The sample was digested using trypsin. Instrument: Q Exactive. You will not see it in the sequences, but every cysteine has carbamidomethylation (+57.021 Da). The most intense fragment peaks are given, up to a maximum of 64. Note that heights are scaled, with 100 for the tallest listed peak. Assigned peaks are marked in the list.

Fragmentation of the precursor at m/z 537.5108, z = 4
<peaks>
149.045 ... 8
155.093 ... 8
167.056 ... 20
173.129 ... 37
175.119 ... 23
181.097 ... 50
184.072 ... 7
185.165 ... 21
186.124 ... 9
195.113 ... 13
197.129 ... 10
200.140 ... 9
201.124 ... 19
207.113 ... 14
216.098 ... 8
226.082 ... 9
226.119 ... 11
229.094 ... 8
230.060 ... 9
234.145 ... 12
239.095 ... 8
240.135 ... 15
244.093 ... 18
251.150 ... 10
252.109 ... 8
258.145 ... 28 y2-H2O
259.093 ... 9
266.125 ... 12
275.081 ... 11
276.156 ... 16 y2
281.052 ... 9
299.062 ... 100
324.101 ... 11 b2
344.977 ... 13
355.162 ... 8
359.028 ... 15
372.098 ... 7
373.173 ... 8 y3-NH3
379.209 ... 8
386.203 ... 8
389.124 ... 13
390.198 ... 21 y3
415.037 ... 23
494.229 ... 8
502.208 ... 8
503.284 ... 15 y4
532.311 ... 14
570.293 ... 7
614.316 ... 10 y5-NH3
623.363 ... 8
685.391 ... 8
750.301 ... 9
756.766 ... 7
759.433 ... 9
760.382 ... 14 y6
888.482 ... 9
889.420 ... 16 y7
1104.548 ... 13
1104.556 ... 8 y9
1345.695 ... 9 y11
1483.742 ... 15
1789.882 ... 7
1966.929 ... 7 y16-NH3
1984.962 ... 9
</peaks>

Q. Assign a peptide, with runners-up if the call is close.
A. YCNNLHQISKEEQLNEK 0.99